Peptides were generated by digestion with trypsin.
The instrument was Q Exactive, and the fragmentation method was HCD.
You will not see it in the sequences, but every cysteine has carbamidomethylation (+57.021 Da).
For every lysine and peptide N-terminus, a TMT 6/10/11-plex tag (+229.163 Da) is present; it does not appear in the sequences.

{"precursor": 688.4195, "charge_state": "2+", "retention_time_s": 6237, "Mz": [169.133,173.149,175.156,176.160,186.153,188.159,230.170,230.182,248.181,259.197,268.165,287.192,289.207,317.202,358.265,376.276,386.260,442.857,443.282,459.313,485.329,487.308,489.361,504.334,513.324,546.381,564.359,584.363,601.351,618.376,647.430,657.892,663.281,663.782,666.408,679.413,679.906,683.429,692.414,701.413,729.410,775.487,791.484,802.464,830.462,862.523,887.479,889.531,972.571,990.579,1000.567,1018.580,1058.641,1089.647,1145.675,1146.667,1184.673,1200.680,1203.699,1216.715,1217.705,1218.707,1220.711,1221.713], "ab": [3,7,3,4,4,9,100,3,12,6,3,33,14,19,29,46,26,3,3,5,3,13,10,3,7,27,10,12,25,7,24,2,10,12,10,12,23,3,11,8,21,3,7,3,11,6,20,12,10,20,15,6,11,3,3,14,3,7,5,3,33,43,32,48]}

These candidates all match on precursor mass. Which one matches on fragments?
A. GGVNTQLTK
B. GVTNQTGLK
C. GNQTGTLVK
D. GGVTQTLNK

B: GVTNQTGLK. Tally of matched b and y ions: 5 for A, 16 for B, 4 for C and 5 for D.

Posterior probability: 99%
Annotated peaks:
* 230.170 = intact tag
* 259.197 = a1+
* 287.192 = b1+
* 358.265 = a2+
* 376.276 = y1+
* 386.260 = b2+
* 459.313 = a3+
* 487.308 = b3+
* 489.361 = y2+
* 546.381 = y3+
* 601.351 = b4+
* 647.430 = y4+
* 679.413 = prec-H2O++
* 679.906 = prec-NH3++
* 701.413 = a5+
* 729.410 = b5+
* 775.487 = y5+
* 802.464 = a6+
* 830.462 = b6+
* 887.479 = b7+
* 889.531 = y6+
* 972.571 = y7-H2O+
* 990.579 = y7+
* 1000.567 = b8+
* 1089.647 = y8+